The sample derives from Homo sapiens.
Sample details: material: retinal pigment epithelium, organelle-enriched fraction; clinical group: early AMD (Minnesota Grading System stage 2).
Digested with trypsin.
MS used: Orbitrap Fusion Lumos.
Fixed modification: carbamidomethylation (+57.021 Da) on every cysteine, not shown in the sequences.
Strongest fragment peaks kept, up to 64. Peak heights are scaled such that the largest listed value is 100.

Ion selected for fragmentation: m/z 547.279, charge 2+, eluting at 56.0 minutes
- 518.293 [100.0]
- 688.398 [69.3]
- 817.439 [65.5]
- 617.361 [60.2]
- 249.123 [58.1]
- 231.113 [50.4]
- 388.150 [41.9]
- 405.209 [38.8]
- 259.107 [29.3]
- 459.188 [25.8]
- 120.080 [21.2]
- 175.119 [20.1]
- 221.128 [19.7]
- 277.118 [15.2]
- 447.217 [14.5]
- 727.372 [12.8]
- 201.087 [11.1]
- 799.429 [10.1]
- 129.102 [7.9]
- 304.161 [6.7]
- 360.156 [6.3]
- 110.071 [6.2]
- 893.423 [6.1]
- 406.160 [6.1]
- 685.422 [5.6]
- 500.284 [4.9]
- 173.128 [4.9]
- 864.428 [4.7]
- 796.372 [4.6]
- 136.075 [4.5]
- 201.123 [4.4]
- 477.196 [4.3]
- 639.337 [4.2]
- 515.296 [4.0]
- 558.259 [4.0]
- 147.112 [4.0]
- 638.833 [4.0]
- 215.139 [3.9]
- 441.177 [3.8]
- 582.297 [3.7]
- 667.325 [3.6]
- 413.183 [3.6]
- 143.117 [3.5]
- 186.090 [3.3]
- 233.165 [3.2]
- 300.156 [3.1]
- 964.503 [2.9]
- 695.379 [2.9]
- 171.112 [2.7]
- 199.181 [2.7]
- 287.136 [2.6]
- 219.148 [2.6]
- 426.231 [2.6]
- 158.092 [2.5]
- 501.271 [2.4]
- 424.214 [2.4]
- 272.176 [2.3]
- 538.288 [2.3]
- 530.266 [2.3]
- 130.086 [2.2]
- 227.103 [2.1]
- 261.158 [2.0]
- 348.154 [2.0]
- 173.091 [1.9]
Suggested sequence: EFEAVLTER
Reliability: firm, 99%
Mods: none | Formula: C48H76N12O17 | Intensity explained: 74% | Cleavages seen: 8 of 8 | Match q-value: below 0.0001 | Precursor neutral mass: 1092.543 Da
Annotated peaks:
- 518.293 [100.0] y4+
- 688.398 [69.3] y6+
- 817.439 [65.5] y7+
- 617.361 [60.2] y5+
- 249.123 [58.1] a2+
- 231.113 [50.4] none
- 388.150 [41.9] b3-H2O+
- 405.209 [38.8] y3+
- 259.107 [29.3] b2-H2O+
- 459.188 [25.8] b4-H2O+
- 120.080 [21.2] imm F
- 175.119 [20.1] y1+
- 221.128 [19.7] none
- 277.118 [15.2] b2+
- 447.217 [14.5] none
- 727.372 [12.8] none
- 201.087 [11.1] internal-EA
- 799.429 [10.1] y7-H2O+
- 129.102 [7.9] none
- 304.161 [6.7] y2+
- 360.156 [6.3] none
- 110.071 [6.2] none
- 893.423 [6.1] none
- 406.160 [6.1] b3+
- 685.422 [5.6] none
- 500.284 [4.9] y4-H2O+
- 173.128 [4.9] none
- 864.428 [4.7] none
- 796.372 [4.6] none
- 136.075 [4.5] none
- 201.123 [4.4] none
- 477.196 [4.3] b4+
- 639.337 [4.2] none
- 515.296 [4.0] none
- 558.259 [4.0] b5-H2O+
- 147.112 [4.0] none
- 638.833 [4.0] none
- 215.139 [3.9] internal-LT
- 441.177 [3.8] none
- 582.297 [3.7] none
- 667.325 [3.6] none
- 413.183 [3.6] none
- 143.117 [3.5] internal-AV-CO
- 186.090 [3.3] none
- 233.165 [3.2] none
- 300.156 [3.1] internal-EAV
- 964.503 [2.9] y8+
- 695.379 [2.9] none
- 171.112 [2.7] internal-AV
- 199.181 [2.7] none
- 287.136 [2.6] y2-NH3+
- 219.148 [2.6] none
- 426.231 [2.6] none
- 158.092 [2.5] y1-NH3+
- 501.271 [2.4] y4-NH3+
- 424.214 [2.4] none
- 272.176 [2.3] none
- 538.288 [2.3] none
- 530.266 [2.3] none
- 130.086 [2.2] none
- 227.103 [2.1] none
- 261.158 [2.0] none
- 348.154 [2.0] internal-FEA
- 173.091 [1.9] internal-EA-CO